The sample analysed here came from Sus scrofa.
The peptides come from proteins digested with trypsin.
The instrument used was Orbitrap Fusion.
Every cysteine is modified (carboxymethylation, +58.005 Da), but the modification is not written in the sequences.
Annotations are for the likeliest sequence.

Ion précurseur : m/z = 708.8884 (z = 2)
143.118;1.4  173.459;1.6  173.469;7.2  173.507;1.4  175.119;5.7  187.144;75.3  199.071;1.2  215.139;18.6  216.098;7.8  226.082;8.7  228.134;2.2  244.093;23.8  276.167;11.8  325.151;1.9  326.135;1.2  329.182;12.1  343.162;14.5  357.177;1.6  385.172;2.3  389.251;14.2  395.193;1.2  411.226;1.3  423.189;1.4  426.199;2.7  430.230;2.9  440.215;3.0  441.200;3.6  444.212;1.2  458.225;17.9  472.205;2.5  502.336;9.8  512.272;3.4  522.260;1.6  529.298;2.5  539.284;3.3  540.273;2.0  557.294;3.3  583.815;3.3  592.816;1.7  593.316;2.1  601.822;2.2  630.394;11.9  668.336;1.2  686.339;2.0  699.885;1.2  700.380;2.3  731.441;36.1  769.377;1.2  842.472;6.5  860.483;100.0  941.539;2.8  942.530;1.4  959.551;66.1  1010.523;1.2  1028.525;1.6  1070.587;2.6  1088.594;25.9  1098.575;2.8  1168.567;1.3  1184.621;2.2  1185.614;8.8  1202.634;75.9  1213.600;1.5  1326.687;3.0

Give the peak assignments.
175.119,y1
276.167,y2
389.251,y3
502.336,y4
630.394,y5
731.441,y6
860.483,y7
959.551,y8
1088.594,y9
1202.634,y10
601.822,y10^2+
215.139,b2
329.182,b3
458.225,b4
557.294,b5
686.339,b6
1028.525,b9
842.472,y7-18
941.539,y8-18
942.530,y8-17
1070.587,y9-18
1184.621,y10-18
1185.614,y10-17
592.816,y10-18^2+
440.215,b4-18
441.200,b4-17
539.284,b5-18
769.377,b7-18
1010.523,b9-18
187.144,a2
430.230,a4
529.298,a5
699.885,prec-18^2+
700.380,prec-17^2+
216.098,internal NE-28
226.082,internal NE-18
228.134,internal IN
244.093,internal NE
325.151,internal NEV-18
343.162,internal NEV
357.177,internal INE
472.205,internal NEVE
593.316,y10-18^2+ M+1

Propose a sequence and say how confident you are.
TINEVETQILTR
Conf.: very strong, 99%
Other contenders: n/a

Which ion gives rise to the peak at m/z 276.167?
m/z 276.167 is assigned as y2, that is, the last 2 residues (TR), charge 1+.

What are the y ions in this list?
y1, y2, y3, y4, y5, y6, y7, y8, y9 and y10.